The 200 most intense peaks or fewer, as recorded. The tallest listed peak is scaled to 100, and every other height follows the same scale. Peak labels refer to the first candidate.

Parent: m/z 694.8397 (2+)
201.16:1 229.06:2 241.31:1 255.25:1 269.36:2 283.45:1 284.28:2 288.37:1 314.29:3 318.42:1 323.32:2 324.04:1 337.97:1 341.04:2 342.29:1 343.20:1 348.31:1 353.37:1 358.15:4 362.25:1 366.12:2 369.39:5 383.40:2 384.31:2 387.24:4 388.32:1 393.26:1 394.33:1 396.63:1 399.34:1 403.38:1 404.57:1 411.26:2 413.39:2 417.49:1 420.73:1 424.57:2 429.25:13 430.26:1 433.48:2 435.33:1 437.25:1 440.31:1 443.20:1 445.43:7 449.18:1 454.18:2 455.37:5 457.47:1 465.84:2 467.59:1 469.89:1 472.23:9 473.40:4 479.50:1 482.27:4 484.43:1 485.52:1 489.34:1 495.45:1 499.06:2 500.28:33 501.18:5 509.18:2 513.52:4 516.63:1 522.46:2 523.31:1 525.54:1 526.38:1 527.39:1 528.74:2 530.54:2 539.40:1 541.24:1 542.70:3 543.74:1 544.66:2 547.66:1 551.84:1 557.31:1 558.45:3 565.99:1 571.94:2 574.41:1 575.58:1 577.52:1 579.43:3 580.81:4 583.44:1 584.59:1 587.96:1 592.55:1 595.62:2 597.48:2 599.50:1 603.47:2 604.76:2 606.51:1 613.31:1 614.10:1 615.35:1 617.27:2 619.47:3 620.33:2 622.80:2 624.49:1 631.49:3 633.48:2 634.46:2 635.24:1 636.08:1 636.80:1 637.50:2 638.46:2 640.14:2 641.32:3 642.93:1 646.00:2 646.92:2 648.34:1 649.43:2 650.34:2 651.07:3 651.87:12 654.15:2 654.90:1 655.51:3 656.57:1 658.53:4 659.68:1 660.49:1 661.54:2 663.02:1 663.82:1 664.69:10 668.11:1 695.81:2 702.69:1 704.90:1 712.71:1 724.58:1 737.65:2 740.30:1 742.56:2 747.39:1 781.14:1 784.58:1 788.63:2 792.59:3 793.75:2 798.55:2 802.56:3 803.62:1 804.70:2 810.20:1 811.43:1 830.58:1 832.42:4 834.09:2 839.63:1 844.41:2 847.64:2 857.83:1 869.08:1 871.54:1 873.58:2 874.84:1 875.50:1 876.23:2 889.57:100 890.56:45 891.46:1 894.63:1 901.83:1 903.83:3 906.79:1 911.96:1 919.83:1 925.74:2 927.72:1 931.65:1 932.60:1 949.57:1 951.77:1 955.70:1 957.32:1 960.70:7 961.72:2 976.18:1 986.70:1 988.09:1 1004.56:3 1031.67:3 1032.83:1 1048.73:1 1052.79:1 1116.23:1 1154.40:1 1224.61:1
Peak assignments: 792.59 (y8), 889.57 (y9 +P), 445.43 (y9 2+), 960.70 (y10 +A), 1031.67 (y11 +A), 580.81 (y12 2+ +E), 637.50 (y13 2+ +I), 358.15 (b3 +DIE), 429.25 (b4 +A), 500.28 (b5 +A), 411.26 (b4-H2O), 482.27 (b5-H2O), 579.43 (b6-H2O), 472.23 (a5), 430.26 (b4 isotope), 501.18 (b5 isotope), 793.75 (y8 isotope), 890.56 (y9 isotope), 961.72 (y10 isotope), 1032.83 (y11 isotope)
Rank 1: DIEAAPPGGEYAAK, 0.99
Molecular formula: C61H93N15O22; Explained intensity: 45%; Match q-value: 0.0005; Observed mass: 1387.665 Da; Order not fixed by the main ion series: P7-K14

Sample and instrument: Organisms in this study: Triticum aestivum and [Pennisetum] glaucum subsp. monodii. Comparative physiological and proteomic study of drought stress responses in drought-tolerant and susceptible genotypes of pearl millet (843-22B, ICTP8203) and wheat (White Fife, TRI 5630). Roots, leaves and seeds were collected from well-watered control and drought-stressed plants with four biological replicates per condition to define stay-green and senescence proteome signatures. Sample details: extract: total protein, SDS-PAGE pre-fractionated, in-gel tryptic digest. Digest: trypsin. For these measurements the instrument was LTQ Orbitrap Elite and fragmentation was done by CID. The fragment scans are low resolution (about ±0.5 m/z).